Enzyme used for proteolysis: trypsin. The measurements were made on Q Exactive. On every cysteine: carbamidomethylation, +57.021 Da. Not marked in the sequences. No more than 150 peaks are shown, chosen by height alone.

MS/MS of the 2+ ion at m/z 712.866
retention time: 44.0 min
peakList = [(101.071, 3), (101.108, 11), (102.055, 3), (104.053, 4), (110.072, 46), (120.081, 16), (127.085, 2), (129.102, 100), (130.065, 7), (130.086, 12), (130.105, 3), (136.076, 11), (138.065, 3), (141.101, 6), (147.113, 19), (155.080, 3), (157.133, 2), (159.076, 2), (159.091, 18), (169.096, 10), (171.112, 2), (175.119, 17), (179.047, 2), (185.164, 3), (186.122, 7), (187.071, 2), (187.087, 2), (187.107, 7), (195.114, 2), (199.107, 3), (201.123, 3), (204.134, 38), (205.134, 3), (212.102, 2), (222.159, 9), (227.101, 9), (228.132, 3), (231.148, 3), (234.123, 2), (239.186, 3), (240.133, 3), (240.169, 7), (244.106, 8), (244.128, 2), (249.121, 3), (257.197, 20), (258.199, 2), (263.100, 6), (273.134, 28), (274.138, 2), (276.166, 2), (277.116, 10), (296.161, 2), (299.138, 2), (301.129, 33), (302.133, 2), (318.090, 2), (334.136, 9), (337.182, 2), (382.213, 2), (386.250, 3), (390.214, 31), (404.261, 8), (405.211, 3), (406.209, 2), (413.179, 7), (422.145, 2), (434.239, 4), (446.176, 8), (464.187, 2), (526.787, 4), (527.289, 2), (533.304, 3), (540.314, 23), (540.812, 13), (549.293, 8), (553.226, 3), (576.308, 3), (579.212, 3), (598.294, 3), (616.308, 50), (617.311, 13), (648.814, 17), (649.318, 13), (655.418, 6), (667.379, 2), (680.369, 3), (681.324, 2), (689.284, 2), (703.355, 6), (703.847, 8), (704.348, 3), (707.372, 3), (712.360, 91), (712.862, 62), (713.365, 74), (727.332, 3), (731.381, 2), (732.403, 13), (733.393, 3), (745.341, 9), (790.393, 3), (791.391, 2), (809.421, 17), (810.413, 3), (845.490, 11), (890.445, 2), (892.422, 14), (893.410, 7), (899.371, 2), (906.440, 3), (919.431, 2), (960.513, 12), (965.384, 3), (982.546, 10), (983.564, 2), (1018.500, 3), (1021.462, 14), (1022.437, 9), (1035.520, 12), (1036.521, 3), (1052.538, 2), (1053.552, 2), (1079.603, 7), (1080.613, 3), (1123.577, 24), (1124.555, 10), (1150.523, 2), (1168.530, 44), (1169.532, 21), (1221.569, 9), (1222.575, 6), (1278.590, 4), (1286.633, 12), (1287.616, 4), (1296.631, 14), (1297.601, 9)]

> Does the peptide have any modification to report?
Modifications to report: none.

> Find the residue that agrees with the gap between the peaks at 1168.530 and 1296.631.
Here the gap is 128.101, a match for lysine (K) with its residue mass of 128.095.

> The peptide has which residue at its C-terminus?
Residue: lysine (K).

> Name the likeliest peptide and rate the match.
KKFEFEPEWGK - almost certain

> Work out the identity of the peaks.
101.108 = a1; 102.055 = immonium E; 120.081 = immonium F; 129.102 = y1-H2O; 130.086 = y1-NH3; 130.105 = y1-H2O M+1; 147.113 = y1; 159.091 = immonium W; 186.122 = y2-H2O; 187.107 = y2-NH3; 199.107 = internal-EP-CO; 204.134 = y2; 227.101 = internal-EP; 239.186 = b2-H2O; 240.169 = b2-NH3; 244.106 = internal-WG; 249.121 = internal-FE-CO; 257.197 = b2; 258.199 = b2 M+1; 277.116 = internal-FE; 386.250 = b3-H2O; 390.214 = y3; 404.261 = b3; 405.211 = b6(2+); 413.179 = internal-PEW; 533.304 = b4; 553.226 = internal-FEFE; 598.294 = y5-H2O; 616.308 = y5; 617.311 = y5 M+1; 648.814 = y10(2+); 649.318 = y10(2+) M+1; 680.369 = b5; 703.847 = precursor-H2O(2+); 704.348 = precursor-H2O(2+) M+1; 712.862 = precursor(2+); 713.365 = precursor(2+) M+1; 727.332 = y6-H2O; 745.341 = y6; 809.421 = b6; 892.422 = y7; 1018.500 = b8-NH3; 1021.462 = y8; 1035.520 = b8; 1036.521 = b8 M+1; 1150.523 = y9-H2O; 1168.530 = y9; 1169.532 = y9 M+1; 1221.569 = b9; 1222.575 = b9 M+1; 1278.590 = b10; 1296.631 = y10

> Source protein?
Asparagine--tRNA ligase (asnS, Q1DA04), residues 325 to 335.